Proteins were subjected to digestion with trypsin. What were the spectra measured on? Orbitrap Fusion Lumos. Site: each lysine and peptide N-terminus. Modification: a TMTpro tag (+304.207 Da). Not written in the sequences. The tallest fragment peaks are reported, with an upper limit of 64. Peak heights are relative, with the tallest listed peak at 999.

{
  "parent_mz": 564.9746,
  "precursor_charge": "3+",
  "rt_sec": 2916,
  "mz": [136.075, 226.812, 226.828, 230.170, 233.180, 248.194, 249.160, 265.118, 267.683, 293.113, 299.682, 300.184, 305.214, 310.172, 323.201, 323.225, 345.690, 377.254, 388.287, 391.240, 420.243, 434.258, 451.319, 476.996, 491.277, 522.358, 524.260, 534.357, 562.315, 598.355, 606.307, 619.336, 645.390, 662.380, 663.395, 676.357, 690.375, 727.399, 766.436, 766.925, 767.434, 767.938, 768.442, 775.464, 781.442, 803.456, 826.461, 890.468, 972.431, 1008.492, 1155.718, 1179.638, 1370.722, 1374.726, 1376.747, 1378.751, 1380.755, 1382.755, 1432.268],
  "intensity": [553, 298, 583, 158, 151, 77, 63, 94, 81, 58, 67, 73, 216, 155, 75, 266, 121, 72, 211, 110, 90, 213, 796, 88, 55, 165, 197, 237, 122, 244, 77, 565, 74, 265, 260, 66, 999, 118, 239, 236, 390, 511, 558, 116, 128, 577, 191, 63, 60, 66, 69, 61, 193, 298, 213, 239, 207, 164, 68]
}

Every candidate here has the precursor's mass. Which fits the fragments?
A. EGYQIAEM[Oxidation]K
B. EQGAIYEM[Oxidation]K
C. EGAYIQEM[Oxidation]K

B

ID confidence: confident
Identified fragments: immonium Y 136.075; y2-CH4SO++ 267.683; y2++ 299.682; tag ion 305.214; b1 434.258; y1 451.319; y2-CH4SO 534.357; b2 562.315; y2 598.355; b3 619.336; a4 662.380; y3-CH4SO 663.395; b4 690.375; y3 727.399; a5 775.464; b5 803.456; y4-CH4SO 826.461; y4 890.468